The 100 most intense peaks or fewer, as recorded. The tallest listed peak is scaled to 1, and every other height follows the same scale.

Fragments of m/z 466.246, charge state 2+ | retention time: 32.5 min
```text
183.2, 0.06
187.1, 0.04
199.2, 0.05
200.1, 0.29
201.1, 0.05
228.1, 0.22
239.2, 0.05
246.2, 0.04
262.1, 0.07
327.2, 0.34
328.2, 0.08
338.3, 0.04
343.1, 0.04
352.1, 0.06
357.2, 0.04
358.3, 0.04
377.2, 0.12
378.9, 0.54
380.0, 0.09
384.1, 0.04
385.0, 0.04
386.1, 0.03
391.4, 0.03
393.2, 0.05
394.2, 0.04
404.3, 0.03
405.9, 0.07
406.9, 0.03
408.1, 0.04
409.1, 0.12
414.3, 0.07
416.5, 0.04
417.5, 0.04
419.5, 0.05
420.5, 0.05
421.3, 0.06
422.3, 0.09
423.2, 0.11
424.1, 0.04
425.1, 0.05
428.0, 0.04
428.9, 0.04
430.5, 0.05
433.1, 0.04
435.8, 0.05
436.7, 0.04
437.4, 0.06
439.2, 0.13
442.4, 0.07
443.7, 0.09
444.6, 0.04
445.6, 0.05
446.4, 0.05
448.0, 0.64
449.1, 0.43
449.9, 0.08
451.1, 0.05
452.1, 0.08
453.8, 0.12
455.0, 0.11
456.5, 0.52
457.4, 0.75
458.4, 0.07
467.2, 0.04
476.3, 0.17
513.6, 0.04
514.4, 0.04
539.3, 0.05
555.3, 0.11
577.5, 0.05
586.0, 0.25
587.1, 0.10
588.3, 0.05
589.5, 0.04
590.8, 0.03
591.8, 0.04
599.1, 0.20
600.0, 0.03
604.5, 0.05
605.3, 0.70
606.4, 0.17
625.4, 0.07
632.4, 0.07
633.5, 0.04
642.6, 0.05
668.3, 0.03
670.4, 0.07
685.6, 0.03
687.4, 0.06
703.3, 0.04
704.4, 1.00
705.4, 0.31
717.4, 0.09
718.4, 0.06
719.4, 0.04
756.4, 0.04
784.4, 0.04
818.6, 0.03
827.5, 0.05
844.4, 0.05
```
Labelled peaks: 704.4: y6 | 457.4: prec-H2O(2+) | 605.3: y5 | 327.2: b3 | 705.4: y6 M+1 | 200.1: a2 | 228.1: b2 | 476.3: y4 | 606.4: y5 M+1 | 439.2: b4-NH3 | 377.2: y3 | 555.3: b5 | 262.1: y2 | 670.4: b6
Proposed peptides:
- NLVEVN[+0.9840]SR | very strong, 98%
Chemical formula: C38H66N12O15; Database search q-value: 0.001; Taxon: Clostridioides difficile; Observed mass: 930.477 Da; Residues whose order the peaks leave open: N1-L2, S7-R8

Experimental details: The biological source of the sample is Clostridioides difficile 050-P50-2011. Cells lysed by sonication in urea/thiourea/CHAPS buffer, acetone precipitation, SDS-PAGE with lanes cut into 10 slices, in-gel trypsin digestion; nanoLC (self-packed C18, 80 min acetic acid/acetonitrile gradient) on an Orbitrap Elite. Recorded for this sample: material: cells (cytoplasmic proteome); genotype: wild type; treatment: low iron; dose: 0.2 µM iron; time: exponential growth phase; medium: Clostridium difficile minimal medium (CDMM). Protein digestion was performed with trypsin. MS/MS on LTQ Orbitrap Elite, fragmentation by CID. Fragments were measured at unit resolution, so match them within 0.5 m/z.